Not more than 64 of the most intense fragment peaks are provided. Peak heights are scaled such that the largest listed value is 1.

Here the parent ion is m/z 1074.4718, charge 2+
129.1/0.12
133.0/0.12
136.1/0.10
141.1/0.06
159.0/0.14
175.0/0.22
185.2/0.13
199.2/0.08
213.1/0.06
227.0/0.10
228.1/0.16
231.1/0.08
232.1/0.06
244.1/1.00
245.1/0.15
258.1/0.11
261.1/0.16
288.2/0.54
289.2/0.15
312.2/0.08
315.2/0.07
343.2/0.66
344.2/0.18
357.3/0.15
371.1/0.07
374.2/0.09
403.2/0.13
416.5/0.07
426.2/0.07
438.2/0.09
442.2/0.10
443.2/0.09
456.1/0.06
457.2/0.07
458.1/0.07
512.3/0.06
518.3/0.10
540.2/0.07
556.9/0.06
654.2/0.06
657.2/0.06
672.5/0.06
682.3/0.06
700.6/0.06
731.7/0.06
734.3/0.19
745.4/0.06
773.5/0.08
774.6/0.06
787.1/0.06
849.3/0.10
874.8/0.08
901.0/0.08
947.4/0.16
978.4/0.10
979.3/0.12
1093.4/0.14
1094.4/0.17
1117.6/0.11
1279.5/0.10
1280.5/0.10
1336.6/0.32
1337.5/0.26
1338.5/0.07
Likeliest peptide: DQVVQELGWDEDTDDDIR
How sure: secure, 99%
Mods: none
Error: -0.0 ppm
Backbone bonds with an ion: 13 of 17
Protein's organism: Mycolicibacterium smegmatis
Peak identities:
129.1/0.12 (unassigned)
133.0/0.12 (unassigned)
136.1/0.10 (unassigned)
141.1/0.06 (unassigned)
159.0/0.14 (imm(W))
175.0/0.22 (y1)
185.2/0.13 (unassigned)
199.2/0.08 (unassigned)
213.1/0.06 (unassigned)
227.0/0.10 (b2-NH3)
228.1/0.16 (unassigned)
231.1/0.08 (unassigned)
232.1/0.06 (unassigned)
244.1/1.00 (b2)
245.1/0.15 (unassigned)
258.1/0.11 (unassigned)
261.1/0.16 (unassigned)
288.2/0.54 (y2)
289.2/0.15 (unassigned)
312.2/0.08 (unassigned)
315.2/0.07 (a3)
343.2/0.66 (b3)
344.2/0.18 (unassigned)
357.3/0.15 (unassigned)
371.1/0.07 (unassigned)
374.2/0.09 (unassigned)
403.2/0.13 (y3)
416.5/0.07 (unassigned)
426.2/0.07 (unassigned)
438.2/0.09 (unassigned)
442.2/0.10 (b4)
443.2/0.09 (unassigned)
456.1/0.06 (unassigned)
457.2/0.07 (unassigned)
458.1/0.07 (unassigned)
512.3/0.06 (unassigned)
518.3/0.10 (y4)
540.2/0.07 (unassigned)
556.9/0.06 (unassigned)
654.2/0.06 (unassigned)
657.2/0.06 (unassigned)
672.5/0.06 (unassigned)
682.3/0.06 (b6-NH3)
700.6/0.06 (unassigned)
731.7/0.06 (unassigned)
734.3/0.19 (y6)
745.4/0.06 (unassigned)
773.5/0.08 (unassigned)
774.6/0.06 (unassigned)
787.1/0.06 (unassigned)
849.3/0.10 (y7)
874.8/0.08 (unassigned)
901.0/0.08 (unassigned)
947.4/0.16 (unassigned)
978.4/0.10 (y8)
979.3/0.12 (unassigned)
1093.4/0.14 (y9)
1094.4/0.17 (unassigned)
1117.6/0.11 (unassigned)
1279.5/0.10 (y10)
1280.5/0.10 (y10 iso1)
1336.6/0.32 (y11)
1337.5/0.26 (y11 iso1)
1338.5/0.07 (unassigned)

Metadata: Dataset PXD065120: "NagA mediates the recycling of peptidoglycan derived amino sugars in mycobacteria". Material from Mycolicibacterium smegmatis was analysed. The protease here was trypsin. Measured on Orbitrap Fusion. Fragment tolerance: 0.5 m/z.